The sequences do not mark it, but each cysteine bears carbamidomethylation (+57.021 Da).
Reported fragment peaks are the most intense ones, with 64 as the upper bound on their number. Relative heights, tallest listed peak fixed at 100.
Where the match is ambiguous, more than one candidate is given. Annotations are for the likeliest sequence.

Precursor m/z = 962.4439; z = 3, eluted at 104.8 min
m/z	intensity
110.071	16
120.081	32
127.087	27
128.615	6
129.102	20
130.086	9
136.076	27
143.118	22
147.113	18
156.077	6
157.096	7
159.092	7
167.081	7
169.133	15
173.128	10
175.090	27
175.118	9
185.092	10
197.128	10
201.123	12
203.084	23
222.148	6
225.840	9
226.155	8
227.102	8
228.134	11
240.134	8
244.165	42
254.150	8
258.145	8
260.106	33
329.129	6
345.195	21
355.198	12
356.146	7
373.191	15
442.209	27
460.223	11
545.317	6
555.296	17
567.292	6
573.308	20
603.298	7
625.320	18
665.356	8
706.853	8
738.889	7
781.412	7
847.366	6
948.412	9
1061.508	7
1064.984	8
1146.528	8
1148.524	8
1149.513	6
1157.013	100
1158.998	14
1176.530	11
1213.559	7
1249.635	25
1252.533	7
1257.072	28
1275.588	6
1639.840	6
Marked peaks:
  147.11 y1
  244.17 y2
  603.30 y5
  847.37 y7
  948.41 y8
  1061.51 y9
  1176.53 y10
  1275.59 y11
  1064.98 y18++
  1157.01 y20++
  1213.56 y21++
  1257.07 y22++
  203.08 b2
  260.11 b3
  373.19 b4
  460.22 b5
  573.31 b6
  129.10 y1-H2O
  130.09 y1-NH3
  226.16 y2-H2O
  355.20 y3-H2O
  442.21 b5-H2O
  555.30 b6-H2O
  175.09 a2
  345.20 a4
  157.10 int. PS-CO
  167.08 int. PS-H2O
  169.13 int. PV-CO
  173.13 int. IS-CO
  185.09 int. PS
  197.13 int. PV
  201.12 int. IS
  227.10 int. EP
  240.13 int. GIS-H2O
  258.15 int. GIS
  356.15 int. EEP
  120.08 Imm-F
Match: AMGISIPSPVMENNFVDLTEDTEEPK with a sodium ion in place of a proton (+21.982 Da) (unlocalised) - fairly confident, 90%
From protein: Bromodomain-containing protein 7 (BRD7, Q9NPI1)
Location: 614-639
Protein's organism: Homo sapiens
Neutral mass: 2884.310 Da

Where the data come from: Sample source (organism): Homo sapiens. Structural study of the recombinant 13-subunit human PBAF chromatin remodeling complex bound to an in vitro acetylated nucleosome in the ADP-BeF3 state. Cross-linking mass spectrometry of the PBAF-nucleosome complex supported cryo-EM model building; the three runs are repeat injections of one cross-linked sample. Conditions of this sample: strain: Expi293F; material: purified recombinant PBAF complex bound to acetylated nucleosome; treatment: DSS cross-linking with ADP-BeF3. The digest was prepared with trypsin. Tandem mass spectra were obtained on Q Exactive by means of HCD fragmentation.